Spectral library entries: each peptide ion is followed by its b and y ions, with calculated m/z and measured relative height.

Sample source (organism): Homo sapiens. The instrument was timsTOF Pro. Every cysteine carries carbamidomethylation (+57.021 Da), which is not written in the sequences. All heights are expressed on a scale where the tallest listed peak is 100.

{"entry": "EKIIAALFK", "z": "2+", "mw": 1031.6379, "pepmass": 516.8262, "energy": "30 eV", "mz_values": [258.1448,294.1812,371.2289,407.2653,478.3024,484.3130,549.3395,626.3872,662.4236,739.4713,775.5076], "intensity_values": [32,63,64,41,34,45,100,19,72,38,70], "ann": ["b2","y2","b3","y3","y4","b4","y5","b6","y6","b7","y7"]}

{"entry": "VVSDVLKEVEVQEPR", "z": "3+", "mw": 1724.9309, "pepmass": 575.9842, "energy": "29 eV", "mz_values": [272.1717,379.1956,500.2715,529.2729,557.2986,613.3555,613.8406,628.3413,663.3748,720.8883,757.3839,764.4043,813.9385,856.4523,870.4931,985.4949,1098.6041,1113.5898,1226.6740], "intensity_values": [34,52,18,31,54,30,45,53,40,43,68,100,47,31,28,39,25,21,35], "ann": ["y2","y6++","b5","y4","y9++","b6","y10++","y5","y11++","y12++","y6","y13++","y14++","y7","b8","y8","b10","y9","y10"]}

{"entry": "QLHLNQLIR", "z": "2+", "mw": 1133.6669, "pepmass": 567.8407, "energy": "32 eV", "mz_values": [379.2088,401.2871,492.2929,529.3456,606.3358,643.3886,734.3944,756.4727,893.5316,960.5625,1006.6156], "intensity_values": [52,40,53,34,26,100,35,41,49,25,35], "ann": ["b3","y3","b4","y4","b5","y5","b6","y6","y7","b8","y8"]}

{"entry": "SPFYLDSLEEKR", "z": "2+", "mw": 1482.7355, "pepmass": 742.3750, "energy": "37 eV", "mz_values": [332.1605,495.2238,723.3348,810.3668,876.4421,989.5262], "intensity_values": [81,90,70,48,74,100], "ann": ["b3","b4","b6","b7","y7","y8"]}

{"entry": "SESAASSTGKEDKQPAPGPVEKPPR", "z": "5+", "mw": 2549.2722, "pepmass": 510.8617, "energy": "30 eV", "mz_values": [272.1717,369.2245,488.7823,497.3195,524.3009,572.8273,626.3621,725.4304,822.4832,879.5047,915.4971,976.5574], "intensity_values": [100,74,45,26,76,60,35,19,44,29,56,20], "ann": ["y2","y3","y9++","y4","y10++","y11++","y5","y6","y7","y8","y17++","y9"]}

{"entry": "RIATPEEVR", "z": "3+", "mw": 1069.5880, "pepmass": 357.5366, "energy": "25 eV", "mz_values": [274.1874,341.2296,403.2299,442.2773,532.2725,629.3253,730.3730], "intensity_values": [62,38,47,68,79,100,44], "ann": ["y2","b3","y3","b4","y4","y5","y6"]}

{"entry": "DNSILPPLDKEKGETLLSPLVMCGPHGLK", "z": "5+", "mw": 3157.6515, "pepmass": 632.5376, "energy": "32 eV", "mz_values": [230.0771,317.1092,317.2183,384.6947,430.1932,450.2149,454.2773,499.7491,543.2773,551.3300,556.2912,604.8176,608.3515,648.3336,704.8756,761.4177,768.3821,811.9415,819.4227,899.4226,998.4910,1111.5751,1208.6278,1211.6453], "intensity_values": [63,27,38,97,32,100,84,62,47,33,74,58,20,27,62,65,47,72,47,52,61,29,31,16], "ann": ["b2","b3","y3","y7++","b4","y8++","y4","y9++","b5","y5","y10++","y11++","y6","y12++","y13++","y14++","y7","y15++","b15++","y8","y9","y10","y11","y22++"]}